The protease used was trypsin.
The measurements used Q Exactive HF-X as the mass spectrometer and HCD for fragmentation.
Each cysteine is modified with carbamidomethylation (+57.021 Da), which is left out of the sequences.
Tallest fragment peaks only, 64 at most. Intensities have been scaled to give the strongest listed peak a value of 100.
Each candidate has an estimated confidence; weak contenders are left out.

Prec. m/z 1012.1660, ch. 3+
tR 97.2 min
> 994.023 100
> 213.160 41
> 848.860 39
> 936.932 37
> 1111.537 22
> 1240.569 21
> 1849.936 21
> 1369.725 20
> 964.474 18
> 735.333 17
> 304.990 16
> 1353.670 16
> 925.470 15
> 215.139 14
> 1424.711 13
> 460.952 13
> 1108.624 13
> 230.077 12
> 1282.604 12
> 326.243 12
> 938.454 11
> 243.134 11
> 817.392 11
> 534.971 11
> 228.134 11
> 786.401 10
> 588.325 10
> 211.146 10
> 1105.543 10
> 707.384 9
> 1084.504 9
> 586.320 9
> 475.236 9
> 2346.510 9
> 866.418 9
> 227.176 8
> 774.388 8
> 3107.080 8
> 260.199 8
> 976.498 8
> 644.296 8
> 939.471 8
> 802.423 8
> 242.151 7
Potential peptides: {"VLLEQNEEETPITNALEFFNDLYHR": "99%"}
Mods: none
Monoisotopic mass: 3033.4720 Da
Error: +1.4 ppm
Bonds covered: 13 of 24
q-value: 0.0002
Neutral mass: 3033.476 Da
Residues the ladder does not order: V1-L2, E4-E9, I12-N14, N20-D21, Y23-R25
Assigned peaks: 475.236 y3, 588.325 y4, 817.392 y6, 964.474 y7, 1111.537 y8, 1240.569 y9, 1353.670 y10, 1424.711 y11, 1849.936 y15, 925.470 y15^2+, 213.160 b2, 326.243 b3, 1084.504 b9, 1282.604 b11, 938.454 b8-NH3